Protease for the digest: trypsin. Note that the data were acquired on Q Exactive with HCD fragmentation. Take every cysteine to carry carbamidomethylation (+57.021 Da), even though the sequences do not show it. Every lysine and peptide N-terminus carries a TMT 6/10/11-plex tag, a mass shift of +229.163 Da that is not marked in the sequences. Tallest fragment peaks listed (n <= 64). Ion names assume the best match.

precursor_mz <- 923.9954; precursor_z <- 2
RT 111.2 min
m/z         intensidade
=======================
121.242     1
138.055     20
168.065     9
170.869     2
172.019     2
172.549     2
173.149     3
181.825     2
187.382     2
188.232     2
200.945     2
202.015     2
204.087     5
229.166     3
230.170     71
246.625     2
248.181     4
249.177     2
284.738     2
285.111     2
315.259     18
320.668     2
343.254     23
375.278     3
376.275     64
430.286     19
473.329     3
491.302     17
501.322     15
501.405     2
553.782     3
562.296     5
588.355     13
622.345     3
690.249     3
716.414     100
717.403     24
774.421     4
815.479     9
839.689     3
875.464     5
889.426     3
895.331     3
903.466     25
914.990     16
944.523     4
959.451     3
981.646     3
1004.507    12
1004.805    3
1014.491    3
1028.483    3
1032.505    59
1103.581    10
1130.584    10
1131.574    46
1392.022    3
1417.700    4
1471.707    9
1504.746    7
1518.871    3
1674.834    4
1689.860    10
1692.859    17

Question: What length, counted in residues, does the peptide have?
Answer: Number of residues: 13.

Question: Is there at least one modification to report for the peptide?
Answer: None.

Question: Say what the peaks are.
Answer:
230.170: cleaved tag
315.259: a1
343.254: b1
376.275: y1
430.286: b2
473.329: a3
491.302: y2
501.322: b3
588.355: b4
716.414: y4
717.403: b5
774.421: b6
815.479: y5
875.464: a7
903.466: b7
914.990: prec-H2O++
944.523: y6
1004.507: a8
1014.491: b8-H2O
1032.505: b8
1103.581: a9
1130.584: y8
1131.574: b9
1417.700: y11
1471.707: b12
1504.746: y12

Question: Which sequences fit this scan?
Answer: LSASEGEEVPQDK - very strong, 99%